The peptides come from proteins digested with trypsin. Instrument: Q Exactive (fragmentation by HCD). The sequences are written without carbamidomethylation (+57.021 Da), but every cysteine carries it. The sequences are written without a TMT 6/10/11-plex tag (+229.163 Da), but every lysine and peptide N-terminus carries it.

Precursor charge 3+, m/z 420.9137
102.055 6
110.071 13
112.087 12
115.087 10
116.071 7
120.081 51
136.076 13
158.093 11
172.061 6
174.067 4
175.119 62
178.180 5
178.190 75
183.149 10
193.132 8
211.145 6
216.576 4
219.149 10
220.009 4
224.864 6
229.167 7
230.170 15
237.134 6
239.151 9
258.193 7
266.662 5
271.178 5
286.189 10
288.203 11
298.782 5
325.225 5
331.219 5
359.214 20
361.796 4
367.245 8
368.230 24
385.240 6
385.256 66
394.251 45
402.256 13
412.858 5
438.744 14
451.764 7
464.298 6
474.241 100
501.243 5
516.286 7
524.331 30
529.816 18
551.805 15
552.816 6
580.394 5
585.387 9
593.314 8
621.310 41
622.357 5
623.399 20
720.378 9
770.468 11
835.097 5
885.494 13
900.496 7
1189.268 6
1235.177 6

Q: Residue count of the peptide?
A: It contains 8 residues.

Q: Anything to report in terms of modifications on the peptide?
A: Nope.

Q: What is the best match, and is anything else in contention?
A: EDFVRPLR
Certainty: 0.99

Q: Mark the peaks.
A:
102.055	immonium E
112.087	immonium R-NH3
120.081	immonium F
158.093	y1-NH3
175.119	y1
183.149	internal PL-CO
193.132	y3++
211.145	internal PL
230.170	cleaved tag
288.203	y2
331.219	a1
359.214	b1
367.245	y3-H2O
368.230	y3-NH3
385.256	y3
394.251	y6++
438.744	b5++
451.764	y7++
474.241	b2
524.331	y4-NH3
593.314	a3
621.310	b3
623.399	y5-NH3
720.378	b4
770.468	y6-NH3
885.494	y7-NH3

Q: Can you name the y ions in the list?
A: y1, y2, y3, y6 and y7.